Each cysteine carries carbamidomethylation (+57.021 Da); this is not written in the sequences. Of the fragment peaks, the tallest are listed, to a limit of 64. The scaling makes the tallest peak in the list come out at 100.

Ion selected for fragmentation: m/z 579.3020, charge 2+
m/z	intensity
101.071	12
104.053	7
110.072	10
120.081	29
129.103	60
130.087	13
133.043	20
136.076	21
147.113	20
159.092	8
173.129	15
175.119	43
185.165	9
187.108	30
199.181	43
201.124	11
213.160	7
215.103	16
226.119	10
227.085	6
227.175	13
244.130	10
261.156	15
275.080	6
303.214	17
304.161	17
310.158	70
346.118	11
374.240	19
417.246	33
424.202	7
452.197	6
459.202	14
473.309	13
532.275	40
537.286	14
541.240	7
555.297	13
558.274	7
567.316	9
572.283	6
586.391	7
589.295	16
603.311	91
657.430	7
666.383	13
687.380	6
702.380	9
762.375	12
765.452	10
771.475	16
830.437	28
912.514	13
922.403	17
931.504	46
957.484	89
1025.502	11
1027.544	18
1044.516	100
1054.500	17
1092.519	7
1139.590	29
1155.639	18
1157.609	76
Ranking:
* LSK[+226.0776]ADIER (prob. 0.90)
Precursor mass error: -1.4 ppm | Explained intensity: 34% | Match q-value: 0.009 | Precursor neutral mass: 1156.589 Da | Residues the ladder does not order: none
Interpreted peaks: 173.129 -> a2; 175.119 -> y1; 201.124 -> b2; 304.161 -> y2; 417.246 -> y3; 532.275 -> y4; 537.286 -> b3-H2O; 541.240 -> int K[+226.0776]AD; 555.297 -> b3; 603.311 -> y5; 957.484 -> y6; 1044.516 -> y7

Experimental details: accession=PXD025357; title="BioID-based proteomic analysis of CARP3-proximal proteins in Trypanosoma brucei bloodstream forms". Sample source (organism): Trypanosoma brucei. The sample: material: cells; time: bloodstream form. Digest: trypsin. Which instrument? Q Exactive. Fragment peaks have been charge-reduced to 1+ wherever their charge could be determined.